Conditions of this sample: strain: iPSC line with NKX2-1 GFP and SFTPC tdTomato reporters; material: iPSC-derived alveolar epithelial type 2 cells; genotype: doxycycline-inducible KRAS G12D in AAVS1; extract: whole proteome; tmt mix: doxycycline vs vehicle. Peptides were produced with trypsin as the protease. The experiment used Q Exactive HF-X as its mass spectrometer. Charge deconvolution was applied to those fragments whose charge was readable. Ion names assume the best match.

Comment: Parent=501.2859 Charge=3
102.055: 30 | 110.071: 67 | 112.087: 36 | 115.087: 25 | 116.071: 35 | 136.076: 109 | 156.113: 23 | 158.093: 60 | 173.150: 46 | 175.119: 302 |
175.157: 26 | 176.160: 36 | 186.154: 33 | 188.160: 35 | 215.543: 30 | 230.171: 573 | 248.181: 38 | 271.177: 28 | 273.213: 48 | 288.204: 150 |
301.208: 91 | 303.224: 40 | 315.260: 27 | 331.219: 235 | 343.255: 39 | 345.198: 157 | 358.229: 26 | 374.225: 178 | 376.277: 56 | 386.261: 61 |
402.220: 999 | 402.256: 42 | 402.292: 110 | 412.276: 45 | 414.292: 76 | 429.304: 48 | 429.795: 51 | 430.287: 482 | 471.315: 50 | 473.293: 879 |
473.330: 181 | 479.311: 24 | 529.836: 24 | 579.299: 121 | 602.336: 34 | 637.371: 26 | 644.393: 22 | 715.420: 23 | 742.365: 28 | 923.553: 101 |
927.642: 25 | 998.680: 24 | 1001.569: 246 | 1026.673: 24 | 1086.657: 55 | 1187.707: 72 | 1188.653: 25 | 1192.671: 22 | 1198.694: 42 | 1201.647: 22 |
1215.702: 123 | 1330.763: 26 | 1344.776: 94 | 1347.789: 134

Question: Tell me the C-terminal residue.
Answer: It is arginine (R).

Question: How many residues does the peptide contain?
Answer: Peptide length = 8 residues.

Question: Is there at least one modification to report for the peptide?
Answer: Yes, the peptide has a TMT 6/10/11-plex tag on the N-terminus and a TMT 6/10/11-plex tag on K6.

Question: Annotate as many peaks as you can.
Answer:
m/z 102.055: immonium E
m/z 112.087: immonium R-NH3
m/z 136.076: immonium Y
m/z 158.093: y1-NH3
m/z 175.119: y1
m/z 230.171: whole tag
m/z 273.213: a1
m/z 301.208: b1
m/z 331.219: y3++
m/z 579.299: b3
m/z 644.393: y3-NH3
m/z 742.365: b4
m/z 923.553: y5
m/z 1198.694: b6
m/z 1201.647: y7

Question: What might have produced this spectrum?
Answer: [TMT6plex]-AYDYVK[TMT6plex]ER [0.99]